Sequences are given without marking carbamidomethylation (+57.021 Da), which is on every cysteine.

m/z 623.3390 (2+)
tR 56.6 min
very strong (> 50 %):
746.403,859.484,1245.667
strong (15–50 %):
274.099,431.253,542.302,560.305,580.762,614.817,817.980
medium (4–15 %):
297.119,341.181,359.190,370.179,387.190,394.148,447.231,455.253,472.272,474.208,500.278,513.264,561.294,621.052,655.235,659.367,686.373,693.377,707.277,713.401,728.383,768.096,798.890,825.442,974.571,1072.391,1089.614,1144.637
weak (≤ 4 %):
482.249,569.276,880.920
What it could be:
  TGDILSVEGGLGK: 99%
Mods: none
Formula: C53H92N14O20
Monoisotopic mass: 1244.6612 Da
Precursor mass error: +1.8 ppm
Explained intensity: 65%
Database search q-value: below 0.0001
Source protein: Uncharacterized conserved protein (SAMN05444388_101791, A0A1M6Q3G6)
Species: Flavobacterium johnsoniae
Measured neutral mass: 1244.663 Da
Peak labels: 274.10: b3 | 359.19: a4 | 387.19: b4 | 431.25: y5 | 500.28: b5 | 542.30: y6-H2O | 560.31: y6 | 614.82: precursor-NH3^2+ | 659.37: y7 | 686.37: b7 | 728.38: y8-H2O | 746.40: y8 | 859.48: y9 | 1144.64: y12 | 1245.67: precursor

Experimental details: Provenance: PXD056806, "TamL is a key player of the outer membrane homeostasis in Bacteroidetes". The sample is from Flavobacterium johnsoniae. Outer membrane or OMV proteins digested by FASP with trypsin; nanoLC (C18 Aurora 25 cm, 60 min gradient) on timsTOF Pro with DDA-PASEF. The sample: medium: CYE medium. Digestion was done with trypsin. Instrument | timsTOF Pro.